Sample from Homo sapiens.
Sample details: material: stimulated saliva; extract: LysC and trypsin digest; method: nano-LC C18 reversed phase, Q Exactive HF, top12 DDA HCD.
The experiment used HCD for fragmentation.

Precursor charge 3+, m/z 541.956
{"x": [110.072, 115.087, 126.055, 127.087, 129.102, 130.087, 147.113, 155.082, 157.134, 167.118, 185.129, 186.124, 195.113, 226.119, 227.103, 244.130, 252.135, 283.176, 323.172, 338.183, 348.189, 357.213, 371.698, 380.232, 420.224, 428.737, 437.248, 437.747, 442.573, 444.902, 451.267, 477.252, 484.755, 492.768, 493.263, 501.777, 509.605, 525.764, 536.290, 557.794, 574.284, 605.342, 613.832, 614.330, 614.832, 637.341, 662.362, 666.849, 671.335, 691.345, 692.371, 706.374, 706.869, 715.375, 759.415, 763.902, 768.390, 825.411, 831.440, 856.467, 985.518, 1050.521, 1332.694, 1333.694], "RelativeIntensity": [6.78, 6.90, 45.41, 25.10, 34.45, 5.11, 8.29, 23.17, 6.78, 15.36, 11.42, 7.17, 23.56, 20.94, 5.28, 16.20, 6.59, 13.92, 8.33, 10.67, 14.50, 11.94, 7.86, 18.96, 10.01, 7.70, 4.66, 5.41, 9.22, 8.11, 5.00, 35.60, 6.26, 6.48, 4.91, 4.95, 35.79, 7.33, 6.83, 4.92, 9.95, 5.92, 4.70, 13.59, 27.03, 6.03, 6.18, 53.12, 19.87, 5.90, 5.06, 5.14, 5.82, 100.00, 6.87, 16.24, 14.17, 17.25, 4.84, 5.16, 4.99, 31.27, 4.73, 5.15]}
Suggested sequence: PPPPGKPQGPPPQ[Deamidated]GGSK, probability 0.99
Matched intensity: 69%
Species: Homo sapiens
Neutral mass: 1622.846 Da
Order taken from the database: P4-K6, P7-Q8, P12-Q13, G15-S16
Fragment matches:
| m/z | ion |
|---|---|
| 127.087 | internal-PG-CO |
| 129.102 | y1-H2O+ |
| 130.087 | y1-NH3+ |
| 147.113 | y1+ |
| 155.082 | internal-PG |
| 167.118 | a2+ |
| 186.124 | internal-GK |
| 195.113 | b2+ |
| 226.119 | internal-PQ |
| 227.103 | internal-PQ[Deamidated] |
| 252.135 | internal-PPG |
| 283.176 | internal-PGK |
| 348.189 | y4+ |
| 380.232 | internal-PPGK |
| 420.224 | b9-NH3++ |
| 428.737 | b9++ |
| 444.902 | y14+++ |
| 477.252 | y15+++ |
| 509.605 | y16+++ |
| 525.764 | y11++ |
| 574.284 | y6+ |
| 605.342 | internal-PPGKPQ |
| 666.849 | y14++ |
| 671.335 | y7+ |
| 706.374 | y15-H2O++ |
| 706.869 | y15-NH3++ |
| 715.375 | y15++ |
| 763.902 | y16++ |
| 768.390 | y8+ |
| 825.411 | y9+ |
| 856.467 | b9+ |
| 1050.521 | y11+ |
| 1332.694 | y14+ |
| 1333.694 | b14+ |